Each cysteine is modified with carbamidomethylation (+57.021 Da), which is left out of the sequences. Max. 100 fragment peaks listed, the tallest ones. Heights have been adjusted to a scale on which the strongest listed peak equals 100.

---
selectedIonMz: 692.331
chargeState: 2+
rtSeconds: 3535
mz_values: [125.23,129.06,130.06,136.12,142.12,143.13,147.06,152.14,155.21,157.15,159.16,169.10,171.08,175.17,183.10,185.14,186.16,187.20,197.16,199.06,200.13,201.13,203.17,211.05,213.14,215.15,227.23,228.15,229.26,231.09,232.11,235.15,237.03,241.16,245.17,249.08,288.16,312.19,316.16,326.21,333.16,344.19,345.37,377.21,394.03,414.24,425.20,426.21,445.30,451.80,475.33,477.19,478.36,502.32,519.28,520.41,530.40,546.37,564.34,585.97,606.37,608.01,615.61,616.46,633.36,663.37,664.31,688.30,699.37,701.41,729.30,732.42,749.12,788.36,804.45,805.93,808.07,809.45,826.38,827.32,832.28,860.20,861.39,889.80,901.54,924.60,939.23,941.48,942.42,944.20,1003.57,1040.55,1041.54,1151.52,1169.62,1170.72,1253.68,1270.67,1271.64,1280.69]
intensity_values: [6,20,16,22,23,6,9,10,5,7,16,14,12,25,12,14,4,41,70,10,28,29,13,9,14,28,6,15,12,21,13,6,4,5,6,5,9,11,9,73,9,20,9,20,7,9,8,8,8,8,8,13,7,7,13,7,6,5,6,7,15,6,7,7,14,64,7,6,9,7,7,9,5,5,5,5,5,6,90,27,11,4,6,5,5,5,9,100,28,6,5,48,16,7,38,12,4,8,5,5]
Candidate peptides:
  LTEVDYGSWTGR - near certain, 99%
PTMs: none
Elemental formula: C61H90N16O21
Monoisotopic mass: 1382.6466 Da
Backbone bonds with an ion: 10 of 11
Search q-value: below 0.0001
Identified fragments: 941.48 is y(8), 826.38 is y(7), 326.21 is b(3)-H2O, 197.16 is b(2)-H2O, 663.37 is y(6), 1040.55 is y(9), 187.20 is a(2), 1169.62 is y(10), 942.42 is y(8) 13C, 215.15 is b(2), 827.32 is y(7) 13C, 175.17 is y(1), 136.12 is imm. Y, 344.19 is b(3), 1041.54 is y(9) 13C, 159.16 is imm. W, 606.37 is y(5), 519.28 is y(4), 1170.72 is y(10) 13C, 316.16 is a(3) or y(3)-NH3, 333.16 is y(3), 1270.67 is y(11), 425.20 is b(4)-H2O, 502.32 is y(4)-NH3, 157.15 is y(1)-H2O, 664.31 is y(6) 13C, 1151.52 is y(10)-H2O, 530.40 is a(5), 809.45 is y(7)-NH3, 1271.64 is y(11) 13C, 1253.68 is y(11)-NH3

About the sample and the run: The sample derives from Mycolicibacterium smegmatis. The protein sample was treated with trypsin for digestion. The measurements were made on Orbitrap Fusion. Fragments were measured at unit resolution, so match them within 0.5 m/z.